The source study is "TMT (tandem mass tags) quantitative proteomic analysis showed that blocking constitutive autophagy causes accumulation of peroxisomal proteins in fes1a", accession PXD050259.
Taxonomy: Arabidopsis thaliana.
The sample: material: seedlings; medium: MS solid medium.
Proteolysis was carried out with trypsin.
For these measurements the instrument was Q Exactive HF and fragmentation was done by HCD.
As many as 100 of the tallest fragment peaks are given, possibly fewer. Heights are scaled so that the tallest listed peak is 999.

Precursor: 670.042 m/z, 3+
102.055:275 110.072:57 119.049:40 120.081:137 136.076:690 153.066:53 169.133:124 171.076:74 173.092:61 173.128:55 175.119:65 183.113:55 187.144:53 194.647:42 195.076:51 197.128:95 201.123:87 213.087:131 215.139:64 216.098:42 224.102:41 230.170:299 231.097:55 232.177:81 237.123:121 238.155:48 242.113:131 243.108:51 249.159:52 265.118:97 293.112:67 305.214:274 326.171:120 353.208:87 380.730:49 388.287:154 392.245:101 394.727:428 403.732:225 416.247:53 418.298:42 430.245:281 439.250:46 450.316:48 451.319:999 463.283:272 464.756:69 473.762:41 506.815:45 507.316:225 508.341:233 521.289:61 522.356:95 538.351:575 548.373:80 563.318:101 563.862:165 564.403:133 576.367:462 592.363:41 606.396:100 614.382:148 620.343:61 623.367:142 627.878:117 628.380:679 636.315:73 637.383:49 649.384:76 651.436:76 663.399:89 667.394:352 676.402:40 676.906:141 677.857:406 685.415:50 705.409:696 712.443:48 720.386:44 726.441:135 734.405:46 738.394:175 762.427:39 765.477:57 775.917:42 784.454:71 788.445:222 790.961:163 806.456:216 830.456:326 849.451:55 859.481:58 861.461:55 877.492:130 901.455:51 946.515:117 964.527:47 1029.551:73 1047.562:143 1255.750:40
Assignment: (tmtpro)-SALETASTLYESK(tmtpro), 99%
Modified residues: a TMTpro tag on the N-terminus and a TMTpro tag on K13 | Calculated monoisotopic mass: 2007.1021 Da | Explained intensity: 42% | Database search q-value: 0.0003 | Precursor neutral mass: 2007.104 Da
Marked peaks:
y1+ 451.319
y2+ 538.351
y3+ 667.394
y4+ 830.456
b1+ 392.245
b2+ 463.283
b3+ 576.367
b4+ 705.409
b5+ 806.456
b6+ 877.492
b7+ 964.527
y3-H2O+ 649.384
b5-H2O+ 788.445
b6-H2O+ 859.481
b7-H2O+ 946.515
b8-H2O+ 1047.562
a3+ 548.373
immonium E 102.055
immonium Y 136.076
intact tag 305.214